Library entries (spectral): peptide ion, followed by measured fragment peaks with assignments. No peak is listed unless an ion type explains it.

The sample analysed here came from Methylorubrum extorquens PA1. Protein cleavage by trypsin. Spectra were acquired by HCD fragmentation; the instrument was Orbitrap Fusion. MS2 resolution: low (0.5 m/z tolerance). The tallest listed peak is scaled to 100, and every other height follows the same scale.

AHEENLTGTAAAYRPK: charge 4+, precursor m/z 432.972
130.2 19 y(1)-NH3
181.1 22 a(2)
209.2 59 b(2)
338.2 25 b(3)
388.7 48 y(7)²⁺
400.3 30 y(3)
439.3 35 y(8)²⁺
467.6 57 y(9)²⁺
509.5 25 y(10)-H2O²⁺
518.7 20 y(10)²⁺
563.3 95 y(4)
581.3 79 b(5)
634.4 83 y(5)
635.3 38 y(5)+i
694.4 27 b(6)
705.4 100 y(6)
706.5 48 y(6)+i
776.5 30 y(7)
Estimated probability: 99%

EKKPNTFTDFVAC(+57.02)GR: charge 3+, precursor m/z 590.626
120.1 34 imm F
392.3 69 y(3)
463.1 100 y(4) or y(8)²⁺
522.5 23 b(9)-H2O²⁺
531.2 22 b(9)²⁺
562.4 52 y(5)
709.4 36 y(6)
756.8 26 y(13)²⁺
824.4 42 y(7)
825.4 18 y(7)+i
925.5 39 y(8)
Estimated probability: 99%

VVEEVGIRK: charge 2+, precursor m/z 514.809
147.2 4 y(1)
171.2 100 a(2)
199.1 53 b(2)
303.2 6 y(2)
328.1 8 b(3)
406.8 38 y(7)-H2O²⁺
415.9 41 y(7)²⁺
429.2 4 a(4)
457.2 15 b(4)
465.4 34 y(8)²⁺
473.3 43 y(4)
474.4 6 y(4)+i
505.8 5 precursor-H2O²⁺
528.3 3 a(5)
556.3 3 b(5)
572.4 30 y(5)
573.4 9 y(5)+i
684.4 6 y(6)-NH3
701.6 35 y(6)
702.5 15 y(6)+i
812.5 5 y(7)-H2O
830.5 87 y(7)
831.6 28 y(7)+i
929.6 9 y(8)
930.5 5 y(8)+i
Estimated probability: 99%